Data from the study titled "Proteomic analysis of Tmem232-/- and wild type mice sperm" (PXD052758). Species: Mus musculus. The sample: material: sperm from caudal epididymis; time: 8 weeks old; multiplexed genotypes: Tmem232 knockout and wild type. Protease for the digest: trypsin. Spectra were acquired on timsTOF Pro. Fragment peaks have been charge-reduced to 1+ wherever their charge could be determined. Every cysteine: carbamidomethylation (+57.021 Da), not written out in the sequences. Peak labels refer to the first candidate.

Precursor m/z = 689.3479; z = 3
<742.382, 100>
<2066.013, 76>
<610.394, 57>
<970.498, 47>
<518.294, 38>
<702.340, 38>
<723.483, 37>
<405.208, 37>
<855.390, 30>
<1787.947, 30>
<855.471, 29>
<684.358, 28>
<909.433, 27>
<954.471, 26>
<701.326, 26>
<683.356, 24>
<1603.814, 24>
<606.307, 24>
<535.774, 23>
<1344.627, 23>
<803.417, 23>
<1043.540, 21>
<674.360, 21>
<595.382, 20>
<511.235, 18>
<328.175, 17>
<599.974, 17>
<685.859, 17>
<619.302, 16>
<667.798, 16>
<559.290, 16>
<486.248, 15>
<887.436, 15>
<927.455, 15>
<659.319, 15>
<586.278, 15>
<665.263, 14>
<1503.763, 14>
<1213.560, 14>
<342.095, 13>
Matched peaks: {"328.175": "y5²⁺", "405.208": "y3", "518.294": "y4", "674.360": "y13-H2O²⁺", "683.356": "y13²⁺", "701.326": "b6", "742.382": "y6", "855.390": "b8", "855.471": "y7", "954.471": "b9", "970.498": "y8", "1603.814": "y15", "1787.947": "y17"}
Call: YDIAHTPGVAADLSHIETR (99%)
Calculated monoisotopic mass: 2065.0229 Da
Cleavages seen: 11 of 18
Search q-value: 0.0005
Species: Mus musculus
Stretches of unproven order: Y1-D2, I3-A4, H5-T6, P7-G8, E17-R19